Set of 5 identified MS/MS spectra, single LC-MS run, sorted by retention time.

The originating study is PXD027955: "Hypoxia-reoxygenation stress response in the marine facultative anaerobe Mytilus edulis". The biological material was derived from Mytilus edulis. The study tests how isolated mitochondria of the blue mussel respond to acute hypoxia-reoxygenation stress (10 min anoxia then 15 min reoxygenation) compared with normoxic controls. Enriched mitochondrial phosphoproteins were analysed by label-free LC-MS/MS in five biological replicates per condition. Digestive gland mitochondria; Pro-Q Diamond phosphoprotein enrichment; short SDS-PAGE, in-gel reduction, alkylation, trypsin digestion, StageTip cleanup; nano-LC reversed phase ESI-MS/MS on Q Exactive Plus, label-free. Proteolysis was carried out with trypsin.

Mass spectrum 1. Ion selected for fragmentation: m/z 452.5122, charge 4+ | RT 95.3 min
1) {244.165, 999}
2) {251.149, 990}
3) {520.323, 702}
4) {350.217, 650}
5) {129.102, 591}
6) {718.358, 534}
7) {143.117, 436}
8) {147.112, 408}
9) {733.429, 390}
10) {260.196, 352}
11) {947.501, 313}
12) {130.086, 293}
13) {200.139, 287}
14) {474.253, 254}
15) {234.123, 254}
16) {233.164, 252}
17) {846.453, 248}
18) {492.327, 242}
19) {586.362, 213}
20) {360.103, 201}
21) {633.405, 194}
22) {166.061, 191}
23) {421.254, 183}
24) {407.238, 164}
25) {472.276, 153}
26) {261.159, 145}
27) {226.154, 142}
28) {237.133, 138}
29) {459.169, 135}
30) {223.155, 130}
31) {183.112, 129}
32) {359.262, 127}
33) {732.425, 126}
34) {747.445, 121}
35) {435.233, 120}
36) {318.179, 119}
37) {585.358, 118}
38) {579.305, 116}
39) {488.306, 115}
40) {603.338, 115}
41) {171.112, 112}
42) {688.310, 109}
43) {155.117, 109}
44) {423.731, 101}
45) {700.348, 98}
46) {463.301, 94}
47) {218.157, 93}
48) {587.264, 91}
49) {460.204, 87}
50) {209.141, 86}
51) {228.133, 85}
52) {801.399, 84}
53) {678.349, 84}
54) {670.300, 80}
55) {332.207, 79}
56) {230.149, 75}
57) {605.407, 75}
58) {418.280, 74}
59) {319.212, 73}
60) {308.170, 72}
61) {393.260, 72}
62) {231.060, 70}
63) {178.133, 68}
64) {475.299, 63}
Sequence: LHVLGLNITKDDEVLK (99%)
Molecular formula: C81H139N21O25
Theoretical neutral mass: 1806.0251 Da
Measured neutral mass: 1806.020 Da
What each peak is:
1) {244.165, 999} [?]
2) {251.149, 990} [b2]
3) {520.323, 702} [b5]
4) {350.217, 650} [b3]
5) {129.102, 591} [y1-H2O]
6) {718.358, 534} [y6]
7) {143.117, 436} [int. LG-CO]
8) {147.112, 408} [y1]
9) {733.429, 390} [?]
10) {260.196, 352} [y2]
11) {947.501, 313} [y8]
12) {130.086, 293} [y1-NH3]
13) {200.139, 287} [int. LN-CO]
14) {474.253, 254} [y8++]
15) {234.123, 254} [?]
16) {233.164, 252} [?]
17) {846.453, 248} [y7]
18) {492.327, 242} [a5]
19) {586.362, 213} [?]
20) {360.103, 201} [int. DDE]
21) {633.405, 194} [b6]
22) {166.061, 191} [?]
23) {421.254, 183} [?]
24) {407.238, 164} [int. HVLG]
25) {472.276, 153} [?]
26) {261.159, 145} [?]
27) {226.154, 142} [?]
28) {237.133, 138} [int. HV]
29) {459.169, 135} [int. DDEV]
30) {223.155, 130} [a2]
31) {183.112, 129} [?]
32) {359.262, 127} [y3]
33) {732.425, 126} [?]
34) {747.445, 121} [b7]
35) {435.233, 120} [?]
36) {318.179, 119} [?]
37) {585.358, 118} [?]
38) {579.305, 116} [y10-NH3++]
39) {488.306, 115} [y4]
40) {603.338, 115} [y5]
41) {171.112, 112} [int. LG]
42) {688.310, 109} [?]
43) {155.117, 109} [?]
44) {423.731, 101} [y7++]
45) {700.348, 98} [y6-H2O]
46) {463.301, 94} [b4]
47) {218.157, 93} [?]
48) {587.264, 91} [?]
49) {460.204, 87} [int. TKDD]
50) {209.141, 86} [int. HV-CO]
51) {228.133, 85} [int. LN]
52) {801.399, 84} [?]
53) {678.349, 84} [?]
54) {670.300, 80} [?]
55) {332.207, 79} [b3-H2O]
56) {230.149, 75} [int. TK]
57) {605.407, 75} [a6]
58) {418.280, 74} [?]
59) {319.212, 73} [?]
60) {308.170, 72} [?]
61) {393.260, 72} [?]
62) {231.060, 70} [int. DD]
63) {178.133, 68} [?]
64) {475.299, 63} [?]

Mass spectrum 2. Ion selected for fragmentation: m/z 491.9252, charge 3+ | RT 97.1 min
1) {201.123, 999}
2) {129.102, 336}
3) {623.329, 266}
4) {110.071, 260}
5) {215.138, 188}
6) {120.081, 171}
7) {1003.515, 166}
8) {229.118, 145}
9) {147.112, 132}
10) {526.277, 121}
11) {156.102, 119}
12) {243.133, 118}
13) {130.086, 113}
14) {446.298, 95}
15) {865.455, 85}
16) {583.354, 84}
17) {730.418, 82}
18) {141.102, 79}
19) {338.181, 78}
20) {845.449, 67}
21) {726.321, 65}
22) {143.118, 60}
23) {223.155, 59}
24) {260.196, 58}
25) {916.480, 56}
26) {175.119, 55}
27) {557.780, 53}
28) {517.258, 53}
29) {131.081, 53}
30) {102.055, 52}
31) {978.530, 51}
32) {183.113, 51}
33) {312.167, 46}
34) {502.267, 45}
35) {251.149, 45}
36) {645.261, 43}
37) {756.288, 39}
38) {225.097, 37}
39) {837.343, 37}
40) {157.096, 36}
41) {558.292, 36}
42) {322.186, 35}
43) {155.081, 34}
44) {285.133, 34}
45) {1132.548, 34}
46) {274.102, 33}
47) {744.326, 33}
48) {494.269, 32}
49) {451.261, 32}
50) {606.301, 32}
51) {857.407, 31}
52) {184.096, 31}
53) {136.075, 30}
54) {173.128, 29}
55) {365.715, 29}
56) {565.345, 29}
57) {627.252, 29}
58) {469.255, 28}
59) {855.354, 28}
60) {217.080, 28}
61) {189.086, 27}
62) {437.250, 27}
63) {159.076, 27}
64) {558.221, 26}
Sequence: DIIESADFHSVLK (99%)
Molecular formula: C66H104N16O22
Theoretical neutral mass: 1472.7511 Da
Measured neutral mass: 1472.754 Da
What each peak is:
1) {201.123, 999} [a2]
2) {129.102, 336} [y1-H2O]
3) {623.329, 266} [y11++]
4) {110.071, 260} [imm(H)]
5) {215.138, 188} [y4-NH3++]
6) {120.081, 171} [imm(F)]
7) {1003.515, 166} [y9]
8) {229.118, 145} [b2]
9) {147.112, 132} [y1]
10) {526.277, 121} [?]
11) {156.102, 119} [?]
12) {243.133, 118} [int. IE]
13) {130.086, 113} [y1-NH3]
14) {446.298, 95} [y4]
15) {865.455, 85} [?]
16) {583.354, 84} [y5]
17) {730.418, 82} [y6]
18) {141.102, 79} [?]
19) {338.181, 78} [?]
20) {845.449, 67} [y7]
21) {726.321, 65} [b7-H2O]
22) {143.118, 60} [?]
23) {223.155, 59} [?]
24) {260.196, 58} [y2]
25) {916.480, 56} [y8]
26) {175.119, 55} [?]
27) {557.780, 53} [y10-H2O++]
28) {517.258, 53} [?]
29) {131.081, 53} [int. SA-CO]
30) {102.055, 52} [imm(E)]
31) {978.530, 51} [?]
32) {183.113, 51} [?]
33) {312.167, 46} [?]
34) {502.267, 45} [y9++]
35) {251.149, 45} [?]
36) {645.261, 43} [?]
37) {756.288, 39} [?]
38) {225.097, 37} [int. HS]
39) {837.343, 37} [?]
40) {157.096, 36} [?]
41) {558.292, 36} [?]
42) {322.186, 35} [?]
43) {155.081, 34} [?]
44) {285.133, 34} [int. FH]
45) {1132.548, 34} [y10]
46) {274.102, 33} [int. SAD]
47) {744.326, 33} [b7]
48) {494.269, 32} [?]
49) {451.261, 32} [?]
50) {606.301, 32} [?]
51) {857.407, 31} [?]
52) {184.096, 31} [?]
53) {136.075, 30} [?]
54) {173.128, 29} [?]
55) {365.715, 29} [y6++]
56) {565.345, 29} [y5-H2O]
57) {627.252, 29} [?]
58) {469.255, 28} [?]
59) {855.354, 28} [?]
60) {217.080, 28} [int. ES]
61) {189.086, 27} [int. ES-CO]
62) {437.250, 27} [int. HSVL]
63) {159.076, 27} [int. SA]
64) {558.221, 26} [?]

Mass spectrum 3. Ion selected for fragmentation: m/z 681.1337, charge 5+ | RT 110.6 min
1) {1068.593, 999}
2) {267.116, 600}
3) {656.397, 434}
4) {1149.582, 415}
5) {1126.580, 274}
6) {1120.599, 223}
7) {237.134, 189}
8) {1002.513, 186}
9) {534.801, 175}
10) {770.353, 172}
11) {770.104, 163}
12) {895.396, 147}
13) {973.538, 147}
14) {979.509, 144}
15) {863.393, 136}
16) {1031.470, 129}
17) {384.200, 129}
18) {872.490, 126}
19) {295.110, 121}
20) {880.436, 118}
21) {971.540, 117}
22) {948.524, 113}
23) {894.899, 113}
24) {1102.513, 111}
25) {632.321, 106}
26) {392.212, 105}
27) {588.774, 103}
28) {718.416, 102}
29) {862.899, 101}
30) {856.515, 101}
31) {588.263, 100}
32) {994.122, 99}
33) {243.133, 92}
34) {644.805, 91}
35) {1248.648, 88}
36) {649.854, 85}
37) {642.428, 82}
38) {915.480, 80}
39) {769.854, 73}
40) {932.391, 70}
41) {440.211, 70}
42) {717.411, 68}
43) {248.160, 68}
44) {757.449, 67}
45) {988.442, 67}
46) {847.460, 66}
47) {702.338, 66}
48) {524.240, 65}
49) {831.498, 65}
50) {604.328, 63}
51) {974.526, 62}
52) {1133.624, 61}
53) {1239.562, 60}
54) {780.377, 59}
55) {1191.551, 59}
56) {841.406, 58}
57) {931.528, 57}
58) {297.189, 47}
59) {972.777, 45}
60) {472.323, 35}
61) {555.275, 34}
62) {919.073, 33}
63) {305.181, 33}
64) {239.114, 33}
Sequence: LVIPGGIDTHTHMQLPFM[Oxidation]GTHAVDDFYSGTK (85%)
Molecular formula: C152H229N39O46S2
Theoretical neutral mass: 3400.6220 Da
Measured neutral mass: 3400.632 Da
What each peak is:
1) {1068.593, 999} [?]
2) {267.116, 600} [?]
3) {656.397, 434} [?]
4) {1149.582, 415} [?]
5) {1126.580, 274} [?]
6) {1120.599, 223} [?]
7) {237.134, 189} [?]
8) {1002.513, 186} [?]
9) {534.801, 175} [?]
10) {770.353, 172} [?]
11) {770.104, 163} [?]
12) {895.396, 147} [y16++ 13C]
13) {973.538, 147} [?]
14) {979.509, 144} [?]
15) {863.393, 136} [y16-CH4SO++ 13C]
16) {1031.470, 129} [y9]
17) {384.200, 129} [?]
18) {872.490, 126} [?]
19) {295.110, 121} [?]
20) {880.436, 118} [?]
21) {971.540, 117} [?]
22) {948.524, 113} [?]
23) {894.899, 113} [y16++]
24) {1102.513, 111} [y10]
25) {632.321, 106} [?]
26) {392.212, 105} [y4]
27) {588.774, 103} [?]
28) {718.416, 102} [?]
29) {862.899, 101} [y16-CH4SO++]
30) {856.515, 101} [?]
31) {588.263, 100} [?]
32) {994.122, 99} [?]
33) {243.133, 92} [?]
34) {644.805, 91} [?]
35) {1248.648, 88} [?]
36) {649.854, 85} [?]
37) {642.428, 82} [?]
38) {915.480, 80} [?]
39) {769.854, 73} [?]
40) {932.391, 70} [y8]
41) {440.211, 70} [?]
42) {717.411, 68} [?]
43) {248.160, 68} [y2]
44) {757.449, 67} [?]
45) {988.442, 67} [?]
46) {847.460, 66} [?]
47) {702.338, 66} [y6]
48) {524.240, 65} [?]
49) {831.498, 65} [?]
50) {604.328, 63} [?]
51) {974.526, 62} [?]
52) {1133.624, 61} [?]
53) {1239.562, 60} [y11]
54) {780.377, 59} [?]
55) {1191.551, 59} [?]
56) {841.406, 58} [?]
57) {931.528, 57} [?]
58) {297.189, 47} [?]
59) {972.777, 45} [?]
60) {472.323, 35} [?]
61) {555.275, 34} [y5]
62) {919.073, 33} [?]
63) {305.181, 33} [y3]
64) {239.114, 33} [?]

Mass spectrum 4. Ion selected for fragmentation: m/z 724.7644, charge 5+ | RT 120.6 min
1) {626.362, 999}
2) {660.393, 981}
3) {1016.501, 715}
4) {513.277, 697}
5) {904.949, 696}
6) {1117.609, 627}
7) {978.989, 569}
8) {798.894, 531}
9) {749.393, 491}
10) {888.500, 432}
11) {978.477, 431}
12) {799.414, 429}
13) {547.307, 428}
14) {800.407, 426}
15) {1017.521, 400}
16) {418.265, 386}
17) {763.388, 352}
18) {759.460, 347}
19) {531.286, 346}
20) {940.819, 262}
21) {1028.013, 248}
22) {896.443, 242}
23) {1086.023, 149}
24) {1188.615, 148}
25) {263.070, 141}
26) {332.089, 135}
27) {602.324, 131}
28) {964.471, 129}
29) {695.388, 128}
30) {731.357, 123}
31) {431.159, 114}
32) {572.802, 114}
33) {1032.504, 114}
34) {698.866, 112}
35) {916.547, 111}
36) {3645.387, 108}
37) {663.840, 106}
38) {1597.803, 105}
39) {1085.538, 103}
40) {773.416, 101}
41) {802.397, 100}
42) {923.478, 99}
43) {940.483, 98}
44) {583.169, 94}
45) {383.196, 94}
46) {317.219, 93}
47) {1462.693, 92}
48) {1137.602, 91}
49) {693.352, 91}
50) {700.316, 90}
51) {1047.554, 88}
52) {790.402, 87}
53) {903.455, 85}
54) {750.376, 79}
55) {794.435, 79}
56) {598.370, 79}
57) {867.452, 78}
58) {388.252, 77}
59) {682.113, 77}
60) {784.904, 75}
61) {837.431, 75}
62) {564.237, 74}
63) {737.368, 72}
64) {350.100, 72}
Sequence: GPVNTDKYLSIHAEAPDFVDM[Oxidation]SVTQEVLETGIK (90%)
Molecular formula: C159H251N39O55S
Theoretical neutral mass: 3618.7763 Da
Measured neutral mass: 3618.786 Da
What each peak is:
1) {626.362, 999} [?]
2) {660.393, 981} [y6]
3) {1016.501, 715} [?]
4) {513.277, 697} [?]
5) {904.949, 696} [b17++]
6) {1117.609, 627} [y10]
7) {978.989, 569} [?]
8) {798.894, 531} [b15++]
9) {749.393, 491} [?]
10) {888.500, 432} [y8]
11) {978.477, 431} [b18++]
12) {799.414, 429} [?]
13) {547.307, 428} [y5]
14) {800.407, 426} [?]
15) {1017.521, 400} [?]
16) {418.265, 386} [y4]
17) {763.388, 352} [b14++]
18) {759.460, 347} [y7]
19) {531.286, 346} [?]
20) {940.819, 262} [?]
21) {1028.013, 248} [b19++]
22) {896.443, 242} [b17-NH3++]
23) {1086.023, 149} [?]
24) {1188.615, 148} [b11]
25) {263.070, 141} [int. DM[Oxidation]]
26) {332.089, 135} [int. DM[Oxidation]S-H2O]
27) {602.324, 131} [?]
28) {964.471, 129} [?]
29) {695.388, 128} [?]
30) {731.357, 123} [?]
31) {431.159, 114} [?]
32) {572.802, 114} [?]
33) {1032.504, 114} [?]
34) {698.866, 112} [b13++]
35) {916.547, 111} [?]
36) {3645.387, 108} [?]
37) {663.840, 106} [?]
38) {1597.803, 105} [?]
39) {1085.538, 103} [b20++]
40) {773.416, 101} [?]
41) {802.397, 100} [?]
42) {923.478, 99} [?]
43) {940.483, 98} [?]
44) {583.169, 94} [?]
45) {383.196, 94} [?]
46) {317.219, 93} [y3]
47) {1462.693, 92} [?]
48) {1137.602, 91} [?]
49) {693.352, 91} [?]
50) {700.316, 90} [?]
51) {1047.554, 88} [?]
52) {790.402, 87} [b15-NH3++]
53) {903.455, 85} [?]
54) {750.376, 79} [?]
55) {794.435, 79} [?]
56) {598.370, 79} [?]
57) {867.452, 78} [?]
58) {388.252, 77} [?]
59) {682.113, 77} [?]
60) {784.904, 75} [?]
61) {837.431, 75} [?]
62) {564.237, 74} [?]
63) {737.368, 72} [?]
64) {350.100, 72} [int. DM[Oxidation]S]

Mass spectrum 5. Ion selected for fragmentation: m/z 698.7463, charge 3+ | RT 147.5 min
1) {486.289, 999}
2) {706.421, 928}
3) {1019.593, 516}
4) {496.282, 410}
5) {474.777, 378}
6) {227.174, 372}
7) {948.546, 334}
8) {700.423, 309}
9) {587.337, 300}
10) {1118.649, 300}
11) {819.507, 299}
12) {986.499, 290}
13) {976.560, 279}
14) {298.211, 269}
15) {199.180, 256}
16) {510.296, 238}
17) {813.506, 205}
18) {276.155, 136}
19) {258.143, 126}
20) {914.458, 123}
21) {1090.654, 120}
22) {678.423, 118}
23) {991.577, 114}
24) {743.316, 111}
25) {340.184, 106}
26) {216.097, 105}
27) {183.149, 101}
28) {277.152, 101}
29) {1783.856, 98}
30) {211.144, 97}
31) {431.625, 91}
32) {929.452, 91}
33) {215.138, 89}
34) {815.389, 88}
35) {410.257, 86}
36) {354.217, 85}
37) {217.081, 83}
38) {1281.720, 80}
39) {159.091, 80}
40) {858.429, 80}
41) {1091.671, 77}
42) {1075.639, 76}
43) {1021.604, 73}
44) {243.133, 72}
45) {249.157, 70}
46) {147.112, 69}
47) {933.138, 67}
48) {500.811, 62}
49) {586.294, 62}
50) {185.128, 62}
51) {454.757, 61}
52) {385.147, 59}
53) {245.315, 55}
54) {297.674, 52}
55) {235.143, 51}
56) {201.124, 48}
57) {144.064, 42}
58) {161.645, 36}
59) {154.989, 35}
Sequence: REPLPLLEAVYLLTPIEK (99%)
Molecular formula: C99H164N22O27
Theoretical neutral mass: 2093.2136 Da
Measured neutral mass: 2093.217 Da
What each peak is:
1) {486.289, 999} [y4]
2) {706.421, 928} [b6]
3) {1019.593, 516} [b9]
4) {496.282, 410} [b4]
5) {474.777, 378} [b8++]
6) {227.174, 372} [int. LL]
7) {948.546, 334} [b8]
8) {700.423, 309} [y6]
9) {587.337, 300} [y5]
10) {1118.649, 300} [b10]
11) {819.507, 299} [b7]
12) {986.499, 290} [?]
13) {976.560, 279} [y8]
14) {298.211, 269} [?]
15) {199.180, 256} [int. LL-CO]
16) {510.296, 238} [b9++]
17) {813.506, 205} [y7]
18) {276.155, 136} [y2]
19) {258.143, 126} [y2-H2O]
20) {914.458, 123} [?]
21) {1090.654, 120} [a10]
22) {678.423, 118} [a6]
23) {991.577, 114} [?]
24) {743.316, 111} [?]
25) {340.184, 106} [int. EPL]
26) {216.097, 105} [?]
27) {183.149, 101} [int. PL-CO]
28) {277.152, 101} [int. YL]
29) {1783.856, 98} [?]
30) {211.144, 97} [int. PL]
31) {431.625, 91} [?]
32) {929.452, 91} [?]
33) {215.138, 89} [int. LT]
34) {815.389, 88} [?]
35) {410.257, 86} [b7++]
36) {354.217, 85} [?]
37) {217.081, 83} [?]
38) {1281.720, 80} [b11]
39) {159.091, 80} [?]
40) {858.429, 80} [?]
41) {1091.671, 77} [?]
42) {1075.639, 76} [y9]
43) {1021.604, 73} [?]
44) {243.133, 72} [int. LE]
45) {249.157, 70} [int. YL-CO]
46) {147.112, 69} [y1]
47) {933.138, 67} [?]
48) {500.811, 62} [?]
49) {586.294, 62} [?]
50) {185.128, 62} [?]
51) {454.757, 61} [?]
52) {385.147, 59} [?]
53) {245.315, 55} [?]
54) {297.674, 52} [?]
55) {235.143, 51} [?]
56) {201.124, 48} [?]
57) {144.064, 42} [?]
58) {161.645, 36} [?]
59) {154.989, 35} [?]